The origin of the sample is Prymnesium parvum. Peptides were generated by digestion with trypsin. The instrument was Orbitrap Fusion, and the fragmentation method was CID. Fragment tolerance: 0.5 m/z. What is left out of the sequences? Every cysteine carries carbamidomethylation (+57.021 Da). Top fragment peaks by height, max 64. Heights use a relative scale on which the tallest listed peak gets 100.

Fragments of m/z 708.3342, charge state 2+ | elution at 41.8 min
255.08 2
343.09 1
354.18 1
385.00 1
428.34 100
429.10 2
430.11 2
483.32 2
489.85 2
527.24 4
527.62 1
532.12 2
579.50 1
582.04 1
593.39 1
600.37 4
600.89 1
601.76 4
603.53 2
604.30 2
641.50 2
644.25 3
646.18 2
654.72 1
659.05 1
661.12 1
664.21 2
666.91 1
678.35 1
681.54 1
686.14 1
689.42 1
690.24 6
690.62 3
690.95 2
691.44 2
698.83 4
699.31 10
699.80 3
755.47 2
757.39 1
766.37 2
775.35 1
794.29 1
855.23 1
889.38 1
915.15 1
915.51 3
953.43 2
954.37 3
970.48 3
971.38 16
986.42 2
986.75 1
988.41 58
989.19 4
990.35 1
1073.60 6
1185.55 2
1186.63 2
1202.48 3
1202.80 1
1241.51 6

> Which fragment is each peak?
428.34 y4 | 527.24 y5 | 601.76 y11^2 | 644.25 b6-NH3 | 699.31 precursor-H2O^2 | 755.47 y7 | 915.51 y8 | 970.48 b9-H2O | 971.38 b9-NH3 | 988.41 b9 | 1073.60 y10 | 1185.55 y11-NH3 | 1186.63 y11-NH3 iso1 | 1202.48 y11 | 1241.51 b12

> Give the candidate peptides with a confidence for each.
NVESACNNVPGVR
Certainty: very high, 99%

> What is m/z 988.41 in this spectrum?
The peak at m/z 988.41 belongs to b9, i.e. the first 9 residues (NVESACNNV), charge 1+.